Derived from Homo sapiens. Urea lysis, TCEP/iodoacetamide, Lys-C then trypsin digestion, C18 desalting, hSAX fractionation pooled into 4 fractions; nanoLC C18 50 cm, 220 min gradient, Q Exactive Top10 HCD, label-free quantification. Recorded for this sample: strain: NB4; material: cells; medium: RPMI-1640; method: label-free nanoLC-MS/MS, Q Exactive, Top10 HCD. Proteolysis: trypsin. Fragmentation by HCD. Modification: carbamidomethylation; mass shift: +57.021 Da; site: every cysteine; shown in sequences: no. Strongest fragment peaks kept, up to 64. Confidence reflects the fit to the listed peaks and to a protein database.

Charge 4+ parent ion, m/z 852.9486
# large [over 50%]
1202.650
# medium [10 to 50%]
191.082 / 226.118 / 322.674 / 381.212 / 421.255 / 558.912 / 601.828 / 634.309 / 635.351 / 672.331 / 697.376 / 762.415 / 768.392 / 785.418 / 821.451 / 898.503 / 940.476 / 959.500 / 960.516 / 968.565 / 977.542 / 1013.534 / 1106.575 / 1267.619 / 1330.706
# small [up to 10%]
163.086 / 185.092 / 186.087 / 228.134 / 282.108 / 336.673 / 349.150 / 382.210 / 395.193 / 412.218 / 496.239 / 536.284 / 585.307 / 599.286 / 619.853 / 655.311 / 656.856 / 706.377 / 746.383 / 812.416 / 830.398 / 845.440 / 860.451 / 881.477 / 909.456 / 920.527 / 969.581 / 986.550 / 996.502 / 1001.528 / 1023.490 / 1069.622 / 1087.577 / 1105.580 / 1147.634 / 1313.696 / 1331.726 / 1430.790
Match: (+43.01)-M(+15.99)LSQPYLLDPSITLGQYVQPQGVSVVDFVR
Confidence: 90%
Other candidates: none
Molecular formula: C154H242N38O47S
Mass error: +6.4 ppm
Matched intensity: 39%
Bond coverage: 8 of 29
Protein: Elongation factor Ts, mitochondrial (TSFM, P43897)
Protein positions: 283-312
Organism: Homo sapiens
Residues whose order the peaks leave open: M1-V18, P20-Q21, S24-V25, F28-R30
Peaks accounted for: {"y3": 421.255, "y4": 536.284, "y5": 635.351, "y7": 821.451, "y8": 920.527, "y9": 977.542, "y11": 1202.650, "y11 2+": 601.828, "y12": 1330.706, "y9-NH3": 960.516, "y10-H2O": 1087.577, "y12-NH3": 1313.696, "y12-H2O 2+": 656.856, "int. GQY": 349.150, "int. PQGV": 382.210}